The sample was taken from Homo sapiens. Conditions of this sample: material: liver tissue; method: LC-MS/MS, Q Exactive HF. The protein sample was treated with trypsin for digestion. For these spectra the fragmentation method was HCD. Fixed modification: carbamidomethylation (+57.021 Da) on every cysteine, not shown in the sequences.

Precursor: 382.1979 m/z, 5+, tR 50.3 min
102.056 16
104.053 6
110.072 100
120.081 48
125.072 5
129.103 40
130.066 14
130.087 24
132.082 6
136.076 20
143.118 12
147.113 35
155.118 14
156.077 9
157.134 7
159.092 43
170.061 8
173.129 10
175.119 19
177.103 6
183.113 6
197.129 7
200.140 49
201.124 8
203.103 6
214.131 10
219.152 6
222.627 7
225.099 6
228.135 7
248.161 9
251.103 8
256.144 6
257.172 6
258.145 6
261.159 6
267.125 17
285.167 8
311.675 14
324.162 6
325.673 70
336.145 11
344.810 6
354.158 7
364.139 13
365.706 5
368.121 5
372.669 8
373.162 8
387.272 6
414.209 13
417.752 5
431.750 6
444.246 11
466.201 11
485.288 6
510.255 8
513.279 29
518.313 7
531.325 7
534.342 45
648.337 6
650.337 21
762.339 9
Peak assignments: 102.056 imm(E) | 110.072 imm(H) | 120.081 imm(F) | 129.103 y1-H2O | 130.087 y1-NH3 | 147.113 y1 | 159.092 imm(W) | 197.129 int. VP | 214.131 b2 | 248.161 y2 | 257.172 a3 | 285.167 b3 | 324.162 y5++ | 325.673 b6++ | 368.121 int. N[Deamidated]HD | 372.669 y6-H2O++ | 373.162 y6-NH3++ | 414.209 b4 | 431.750 b8++ | 466.201 y7-NH3++ | 485.288 a5 | 510.255 y4 | 513.279 b5 | 650.337 b6 | 762.339 y6
Ranking:
* RGAEVHLVPWN[Deamidated]HDFTK: confident
Modifications: deamidation on N11
Elemental formula: C87H127N25O24
Matched intensity: 57%
Protein: Carbamoyl-phosphate synthase [ammonia], mitochondrial (CPS1, P31327)
Location: 238-253
Protein's organism: Homo sapiens
Observed mass: 1905.953 Da
Residues whose order the peaks leave open: R1-G2, L7-V8, P9-W10, D13-F14